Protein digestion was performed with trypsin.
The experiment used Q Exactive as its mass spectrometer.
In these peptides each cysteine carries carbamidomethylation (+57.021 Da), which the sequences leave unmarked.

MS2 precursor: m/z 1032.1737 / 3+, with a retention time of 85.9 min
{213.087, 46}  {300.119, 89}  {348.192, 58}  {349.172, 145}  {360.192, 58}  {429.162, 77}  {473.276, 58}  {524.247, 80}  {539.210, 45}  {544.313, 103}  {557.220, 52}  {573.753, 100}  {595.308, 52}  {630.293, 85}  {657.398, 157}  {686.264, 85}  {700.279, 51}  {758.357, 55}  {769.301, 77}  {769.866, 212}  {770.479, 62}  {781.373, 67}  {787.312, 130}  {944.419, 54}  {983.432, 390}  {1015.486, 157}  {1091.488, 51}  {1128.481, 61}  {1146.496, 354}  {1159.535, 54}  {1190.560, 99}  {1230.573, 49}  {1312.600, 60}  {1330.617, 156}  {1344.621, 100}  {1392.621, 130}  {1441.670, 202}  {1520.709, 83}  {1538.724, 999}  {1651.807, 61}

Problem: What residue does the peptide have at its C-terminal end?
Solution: That is lysine (K).

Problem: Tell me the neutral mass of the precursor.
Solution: First m/z − 1.00728, then × 3: 3093.499 Da.

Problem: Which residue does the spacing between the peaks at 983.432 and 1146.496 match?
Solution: Peak-to-peak difference 163.064; matches tyrosine (Y), residue mass 163.063.

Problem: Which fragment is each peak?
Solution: y3 at 349.17 | y5 at 595.31 | y7 at 781.37 | y9 at 1015.49 | y11 at 1159.54 | y12 at 1230.57 | y13 at 1344.62 | y14 at 1441.67 | y15 at 1538.72 | y15(2+) at 769.87 | y16 at 1651.81 | b3 at 300.12 | b4 at 429.16 | b6 at 557.22 | b7 at 686.26 | b8 at 787.31 | b10 at 983.43 | b11 at 1146.50 | b13 at 1330.62 | y15-18 at 1520.71 | b6-18 at 539.21 | b8-18 at 769.30 | b11-18 at 1128.48 | b13-18 at 1312.60 | int PD at 213.09 | int YLA at 348.19 | int PVY at 360.19 | int PVYL at 473.28 | int PPNAGS at 524.25 | int PVYLA at 544.31 | int PVYLAL at 657.40

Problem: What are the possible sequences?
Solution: SPDEGAETPVYLALLPPNAGSPHGEFVSDK (0.90) / PSDEGAETPVYLALLPPNAGSPHGEFVSDK (0.10)
The peaks leave doubt about the order of one residue pair.

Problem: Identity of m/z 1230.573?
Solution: For m/z 1230.573, the assignment is y12: the last 12 residues (AGSPHGEFVSDK), charge 1+.

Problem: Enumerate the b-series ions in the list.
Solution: b3, b4, b6, b7, b8, b10, b11 and b13.